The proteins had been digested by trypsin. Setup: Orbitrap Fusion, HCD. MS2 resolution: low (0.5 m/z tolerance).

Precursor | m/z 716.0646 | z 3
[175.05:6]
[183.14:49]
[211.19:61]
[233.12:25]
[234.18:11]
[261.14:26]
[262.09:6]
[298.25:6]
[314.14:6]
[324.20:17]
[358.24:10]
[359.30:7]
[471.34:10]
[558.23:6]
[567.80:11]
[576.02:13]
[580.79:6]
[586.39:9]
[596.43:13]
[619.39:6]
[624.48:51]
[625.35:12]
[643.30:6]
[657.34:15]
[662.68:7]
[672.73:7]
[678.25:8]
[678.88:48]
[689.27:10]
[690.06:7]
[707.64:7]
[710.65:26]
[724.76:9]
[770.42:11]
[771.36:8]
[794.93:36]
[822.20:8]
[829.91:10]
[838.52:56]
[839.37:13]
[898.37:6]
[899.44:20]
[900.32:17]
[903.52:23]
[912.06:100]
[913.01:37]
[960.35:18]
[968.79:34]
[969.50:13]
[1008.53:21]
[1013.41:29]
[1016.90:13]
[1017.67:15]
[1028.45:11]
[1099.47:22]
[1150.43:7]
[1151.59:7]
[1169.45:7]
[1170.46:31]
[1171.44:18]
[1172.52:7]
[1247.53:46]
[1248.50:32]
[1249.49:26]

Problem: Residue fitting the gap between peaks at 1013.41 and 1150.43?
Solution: The difference is 137.02, which corresponds to histidine (H), residue mass 137.06.

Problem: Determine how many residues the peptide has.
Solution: 20 residues.

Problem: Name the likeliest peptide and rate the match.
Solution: LPIFSGNGLPHNELAAQIVR (0.99)

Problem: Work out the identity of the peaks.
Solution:
912.06,y17²⁺
211.19,b2
838.52,y16²⁺
624.48,y11²⁺ or b12²⁺
183.14,a2
1247.53,b12 or y11
794.93,y15²⁺
968.79,y18²⁺
1013.41,y9
899.44,y8 or b9
324.20,b3
657.34,y6
576.02,y10²⁺
1016.90,y19²⁺
770.42,y7
689.27,b13²⁺
471.34,b4
586.39,y5
678.25,y19³⁺
1150.43,y10
175.05,y1
558.23,b5

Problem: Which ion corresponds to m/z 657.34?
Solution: Assignment for m/z 657.34: y6, i.e. the last 6 residues (AAQIVR), charge 1+.